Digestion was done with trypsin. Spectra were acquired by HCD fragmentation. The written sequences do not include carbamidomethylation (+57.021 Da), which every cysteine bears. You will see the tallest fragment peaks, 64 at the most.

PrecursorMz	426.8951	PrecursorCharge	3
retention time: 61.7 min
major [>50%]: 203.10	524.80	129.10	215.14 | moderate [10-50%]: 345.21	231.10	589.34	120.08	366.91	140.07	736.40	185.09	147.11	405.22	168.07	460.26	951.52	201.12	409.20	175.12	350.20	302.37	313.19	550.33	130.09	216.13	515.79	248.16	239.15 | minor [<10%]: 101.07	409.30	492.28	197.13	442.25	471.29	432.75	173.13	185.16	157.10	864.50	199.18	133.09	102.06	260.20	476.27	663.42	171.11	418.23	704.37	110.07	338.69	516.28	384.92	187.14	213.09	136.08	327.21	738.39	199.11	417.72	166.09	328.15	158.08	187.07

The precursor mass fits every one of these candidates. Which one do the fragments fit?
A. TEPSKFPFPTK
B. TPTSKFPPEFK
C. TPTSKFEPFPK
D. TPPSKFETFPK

The answer is A. b and y ions matched in the spectrum: 13 for A, 2 for B, 2 for C and 3 for D.

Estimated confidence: secure, 99%
Marked peaks:
y1: 147.11
y2: 248.16
y3: 345.21
y4: 492.28
y5: 589.34
y6: 736.40
y7: 864.50
y7²⁺: 432.75
y8: 951.52
y8²⁺: 476.27
y9²⁺: 524.80
y9³⁺: 350.20
b2: 231.10
b3: 328.15
y1-H2O: 129.10
y1-NH3: 130.09
y3-H2O: 327.21
y9-H2O²⁺: 515.79
y9-NH3²⁺: 516.28
b2-H2O: 213.09
a2: 203.10
int PS-CO: 157.10
int PT-CO: 171.11
int PS: 185.09
int PT: 199.11
int SK: 216.13
int PSK: 313.19
int PSKF: 460.26
int PSKFPF: 704.37
immonium E: 102.06
immonium F: 120.08